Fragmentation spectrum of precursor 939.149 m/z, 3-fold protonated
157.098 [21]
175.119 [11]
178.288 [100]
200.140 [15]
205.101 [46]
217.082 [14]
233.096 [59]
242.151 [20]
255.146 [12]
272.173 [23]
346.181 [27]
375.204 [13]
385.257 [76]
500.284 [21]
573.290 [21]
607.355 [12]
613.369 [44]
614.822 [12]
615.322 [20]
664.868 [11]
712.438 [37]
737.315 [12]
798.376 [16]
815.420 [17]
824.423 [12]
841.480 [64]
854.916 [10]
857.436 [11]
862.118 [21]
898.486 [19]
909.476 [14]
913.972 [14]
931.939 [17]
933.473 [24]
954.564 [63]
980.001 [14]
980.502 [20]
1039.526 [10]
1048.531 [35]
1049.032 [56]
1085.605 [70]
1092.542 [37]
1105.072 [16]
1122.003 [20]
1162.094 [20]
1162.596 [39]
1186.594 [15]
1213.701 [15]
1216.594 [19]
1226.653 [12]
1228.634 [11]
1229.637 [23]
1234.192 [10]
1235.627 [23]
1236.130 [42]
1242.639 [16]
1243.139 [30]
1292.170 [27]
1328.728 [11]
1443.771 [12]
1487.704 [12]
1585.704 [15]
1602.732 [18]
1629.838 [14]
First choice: TMLFNIHTLDWDDKMLEVLDIPR [99%]
PTMs: none
Elemental formula: C127H199N31O37S2
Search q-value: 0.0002
From protein: Glycerol kinase (glpK, P0A6F4)
Location: 190-212
Organism: Escherichia coli
Marked peaks: 175.119: y1; 205.101: a2; 233.096: b2; 255.146: y2-NH3; 272.173: y2; 346.181: b3; 375.204: int. LFN; 385.257: y3; 500.284: y4; 607.355: y10^2; 613.369: y5; 664.868: y11^2; 712.438: y6; 815.420: y13^2; 841.480: y7; 857.436: b7; 933.473: parent-NH3^3; 954.564: y8; 980.001: y16^2; 980.502: y16^2+i; 1039.526: y17-H2O^2; 1048.531: y17^2; 1049.032: y17^2+i; 1085.605: y9; 1105.072: y18^2; 1162.094: y19^2; 1162.596: y19^2+i; 1186.594: b10; 1213.701: y10; 1235.627: y20^2; 1236.130: y20^2+i; 1292.170: y21^2; 1328.728: y11; 1487.704: b12; 1585.704: b13-NH3; 1602.732: b13; 1629.838: y13

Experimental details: Source organism: Escherichia coli. Digestion enzyme: trypsin. Spectra were acquired by HCD fragmentation; the instrument was Orbitrap Fusion Lumos.